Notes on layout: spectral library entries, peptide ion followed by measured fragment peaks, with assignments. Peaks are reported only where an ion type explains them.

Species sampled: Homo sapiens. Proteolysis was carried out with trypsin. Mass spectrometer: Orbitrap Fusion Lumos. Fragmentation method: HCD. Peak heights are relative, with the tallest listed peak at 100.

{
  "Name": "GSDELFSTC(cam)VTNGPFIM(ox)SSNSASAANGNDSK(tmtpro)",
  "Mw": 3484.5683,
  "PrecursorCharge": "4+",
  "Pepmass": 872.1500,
  "productMz": [120.081, 172.071, 186.087, 202.082, 217.133, 225.123, 230.077, 235.074, 242.077, 243.134, 245.076, 245.128, 260.087, 262.085, 273.119, 287.098, 302.150, 305.214, 332.109, 358.160, 361.135, 361.153, 371.119, 372.190, 389.130, 436.149, 448.186, 451.320, 461.235, 474.219, 484.204, 502.214, 505.248, 520.342, 538.352, 621.287, 631.272, 635.369, 649.283, 653.379, 736.315, 750.397, 767.422, 806.429, 807.418, 819.352, 824.444, 837.368, 921.462, 938.487, 992.499, 1009.523, 1063.535, 1078.457, 1080.560, 1150.567, 1167.593, 1368.575, 1369.582],
  "height": [15, 4, 4, 6, 9, 4, 4, 5, 15, 5, 20, 4, 5, 5, 4, 4, 5, 8, 5, 13, 7, 7, 10, 4, 18, 5, 4, 83, 4, 12, 10, 21, 4, 5, 100, 9, 9, 9, 14, 61, 5, 5, 25, 4, 15, 4, 41, 4, 18, 33, 15, 16, 7, 4, 7, 11, 9, 4, 5],
  "label": ["Imm-F", "internal NG", "internal AN", "internal SN", "internal PF-CO", "internal EL-H2O", "internal ND", "internal M(ox)S", "b3-H2O", "internal EL", "internal DE", "internal PF", "b3", "internal TC(cam)", "internal TNG", "internal GND", "internal GPF", "whole tag", "internal SDE", "internal DEL", "a4", "internal TC(cam)V", "b4-H2O", "internal VTNG", "b4", "internal M(ox)SSN", "internal STC(cam)V", "y1", "y6-NH3²⁺", "a5", "b5-H2O", "b5", "internal PFIM(ox)", "y2-H2O", "y2", "a6", "b6-H2O", "y3-H2O", "b6", "y3", "b7", "y4-NH3", "y4", "y5-H2O", "y5-NH3", "b8-H2O", "y5", "b8", "y6-NH3", "y6", "y7-NH3", "y7", "y8-NH3", "b10-H2O", "y8", "y9-NH3", "y9", "b13", "b13 13C"]
}
Match probability: 95%